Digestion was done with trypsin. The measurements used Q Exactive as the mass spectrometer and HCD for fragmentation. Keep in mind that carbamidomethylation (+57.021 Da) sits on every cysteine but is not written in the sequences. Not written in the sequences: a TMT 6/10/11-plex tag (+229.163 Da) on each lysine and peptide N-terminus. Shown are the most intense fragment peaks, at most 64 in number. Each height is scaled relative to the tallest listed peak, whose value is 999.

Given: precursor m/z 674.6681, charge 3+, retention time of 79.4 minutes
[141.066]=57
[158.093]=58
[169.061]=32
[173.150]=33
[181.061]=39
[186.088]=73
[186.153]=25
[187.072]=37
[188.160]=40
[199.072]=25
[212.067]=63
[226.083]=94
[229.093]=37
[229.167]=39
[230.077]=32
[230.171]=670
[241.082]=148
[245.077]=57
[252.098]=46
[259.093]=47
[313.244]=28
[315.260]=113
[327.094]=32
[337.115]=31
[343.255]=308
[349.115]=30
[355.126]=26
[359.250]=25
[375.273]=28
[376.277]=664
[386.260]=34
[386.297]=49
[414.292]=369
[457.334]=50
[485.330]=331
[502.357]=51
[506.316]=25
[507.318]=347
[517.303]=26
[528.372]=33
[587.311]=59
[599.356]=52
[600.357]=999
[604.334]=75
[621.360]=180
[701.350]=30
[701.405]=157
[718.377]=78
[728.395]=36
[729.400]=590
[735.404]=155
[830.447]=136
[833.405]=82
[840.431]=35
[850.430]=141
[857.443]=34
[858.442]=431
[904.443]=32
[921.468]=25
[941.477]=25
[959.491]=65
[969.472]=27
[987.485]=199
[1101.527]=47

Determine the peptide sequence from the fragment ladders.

Converting the precursor at m/z 674.6681 (3+) to neutral mass gives 2020.982 Da.

y ions in order from the C-terminus, measured from water plus a proton (19.018):
y1 376.277: +357.259 = K(+229.16)
y2 507.318: +131.041 = M
y3 621.360: +114.042 = N
y4 735.404: +114.044 = N
y5 850.430: +115.026 = D
y6 921.468: +71.038 = A
Intact peptide (MH+) less the final y ion: 1100.52 = an unresolved gap

Beginning at a proton (1.007), read the b ions from the N-terminus:
b1 343.255: +342.248 = L/I with the terminal +229.16
b2 414.292: +71.037 = A
b3 485.330: +71.038 = A
b4 600.357: +115.027 = D
b5 729.400: +129.043 = E
b6 858.442: +129.042 = E
b7 987.485: +129.043 = E
b8 1101.527: +114.042 = N

Sequence matched: LAADEEENADNNMK (theoretical mass 2020.978 Da). Note that the steps do not separate L from I.

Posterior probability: 0.99
Interpreted peaks: y(1) (376.277) | y(2) (507.318) | y(3) (621.360) | y(4) (735.404) | y(5) (850.430) | y(6) (921.468) | b(1) (343.255) | b(2) (414.292) | b(3) (485.330) | b(4) (600.357) | b(5) (729.400) | b(6) (858.442) | b(7) (987.485) | b(8) (1101.527) | y(1)-NH3 (359.250) | y(3)-NH3 (604.334) | y(4)-NH3 (718.377) | y(5)-NH3 (833.405) | y(6)-NH3 (904.443) | b(6)-H2O (840.431) | b(7)-H2O (969.472) | a(1) (315.260) | a(2) (386.297) | a(3) (457.334) | a(5) (701.405) | a(6) (830.447) | a(7) (959.491) | int NA-CO (158.093) | int NA (186.088) | int AD (187.072) | int NN (229.093) | int DN (230.077) | int EE-H2O (241.082) | int DE (245.077) | int EE (259.093) | tag ion (230.171)